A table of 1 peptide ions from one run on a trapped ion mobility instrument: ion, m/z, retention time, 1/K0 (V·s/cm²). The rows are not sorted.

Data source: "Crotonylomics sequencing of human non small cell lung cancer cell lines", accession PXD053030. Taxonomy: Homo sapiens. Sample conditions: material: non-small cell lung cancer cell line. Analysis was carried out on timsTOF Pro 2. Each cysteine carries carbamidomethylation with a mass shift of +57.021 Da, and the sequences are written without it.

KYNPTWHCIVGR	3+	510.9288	21.2	0.816